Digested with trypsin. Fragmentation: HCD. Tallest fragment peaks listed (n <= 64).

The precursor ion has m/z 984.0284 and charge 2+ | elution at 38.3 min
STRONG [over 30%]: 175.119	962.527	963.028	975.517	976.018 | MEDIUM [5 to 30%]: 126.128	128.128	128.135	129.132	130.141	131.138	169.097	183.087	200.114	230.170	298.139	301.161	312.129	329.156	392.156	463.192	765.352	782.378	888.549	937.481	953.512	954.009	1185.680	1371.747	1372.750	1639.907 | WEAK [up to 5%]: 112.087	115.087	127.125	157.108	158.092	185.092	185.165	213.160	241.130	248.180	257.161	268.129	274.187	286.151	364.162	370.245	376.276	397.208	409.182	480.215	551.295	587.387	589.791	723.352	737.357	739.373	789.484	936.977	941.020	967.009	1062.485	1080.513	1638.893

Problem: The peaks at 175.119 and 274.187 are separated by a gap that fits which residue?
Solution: Here the gap is 99.068, a match for valine (V) with its residue mass of 99.068.

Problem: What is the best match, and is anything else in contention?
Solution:
#1 (carb)-REPAVGEPAEVTTTVLVR	almost certain, 99%

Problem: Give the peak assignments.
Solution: imm R-NH3 = 112.087 | y1-H2O = 157.108 | y1-NH3 = 158.092 | y1 = 175.119 | b1 = 200.114 | y2-NH3 = 257.161 | y2 = 274.187 | int. EPA = 298.139 | a2 = 301.161 | b2-NH3 = 312.129 | b2 = 329.156 | y3-NH3 = 370.245 | int. EPAV = 397.208 | b3-NH3 = 409.182 | b4-NH3 = 480.215 | y5 = 587.387 | b11++ = 589.791 | b7-NH3 = 765.352 | b7 = 782.378 | y7 = 789.484 | y8 = 888.549 | p-NH3++ = 975.517 | p-NH3++ iso1 = 976.018 | b10-NH3 = 1062.485 | y11 = 1185.680 | y13 = 1371.747 | y13 iso1 = 1372.750 | y16 = 1638.893

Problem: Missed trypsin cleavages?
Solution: 1 missed: after R1.

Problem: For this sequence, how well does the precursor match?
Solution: We calculate m/z 984.0315, so the error is -3.1 ppm.

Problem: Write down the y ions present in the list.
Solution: y1, y2, y5, y7, y8, y11, y13 and y16.

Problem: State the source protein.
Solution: Intercellular adhesion molecule 1 (ICAM1, P05362), residues 159 to 176.